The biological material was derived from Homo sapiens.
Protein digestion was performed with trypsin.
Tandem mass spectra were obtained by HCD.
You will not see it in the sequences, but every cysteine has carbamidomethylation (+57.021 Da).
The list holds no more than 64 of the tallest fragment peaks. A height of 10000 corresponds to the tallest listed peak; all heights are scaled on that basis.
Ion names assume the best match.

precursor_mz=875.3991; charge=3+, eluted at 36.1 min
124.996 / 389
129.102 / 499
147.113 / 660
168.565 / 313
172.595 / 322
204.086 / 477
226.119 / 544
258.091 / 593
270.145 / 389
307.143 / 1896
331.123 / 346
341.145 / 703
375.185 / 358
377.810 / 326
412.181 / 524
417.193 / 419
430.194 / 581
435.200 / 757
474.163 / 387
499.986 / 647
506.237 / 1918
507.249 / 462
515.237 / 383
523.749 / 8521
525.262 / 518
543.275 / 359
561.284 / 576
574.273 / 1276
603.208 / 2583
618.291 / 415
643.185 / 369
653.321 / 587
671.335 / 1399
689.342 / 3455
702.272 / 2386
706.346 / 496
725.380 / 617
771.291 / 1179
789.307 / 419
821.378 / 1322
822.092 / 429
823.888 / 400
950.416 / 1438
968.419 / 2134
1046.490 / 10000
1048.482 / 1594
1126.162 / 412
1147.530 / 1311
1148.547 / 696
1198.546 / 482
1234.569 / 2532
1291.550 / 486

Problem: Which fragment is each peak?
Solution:
- y(1) +K, 147.113
- y(2) +C, 307.143
- y(3) +Q, 435.200
- y(4) +A, 506.237
- y(6) +SL, 706.346
- y(7) +D, 821.378
- y(9) +PQ, 1046.490
- y(9) 2+, 523.749
- y(10) +T, 1147.530
- y(10) 2+, 574.273
- y(11) +S, 1234.569
- y(17) 2+, 968.419
- b(4), 375.185
- b(6) +SV, 561.284
- b(7) +Q, 689.342
- b(12), 1291.550
- y(1)-H2O, 129.102
- y(3)-H2O, 417.193
- y(9)-NH3 2+, 515.237
- b(3)-H2O, 270.145
- b(6)-H2O, 543.275
- b(7)-H2O, 671.335
- int. QP, 226.119
- int. PC, 258.091
- int. QDS, 331.123
- int. PQD, 341.145
- int. PCSE, 474.163
- int. PCSEE, 603.208
- int. PCSEEV, 702.272

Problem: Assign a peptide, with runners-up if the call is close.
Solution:
1) ISSSSVQPCSEEVSTPQDSLAQCK, probability 99%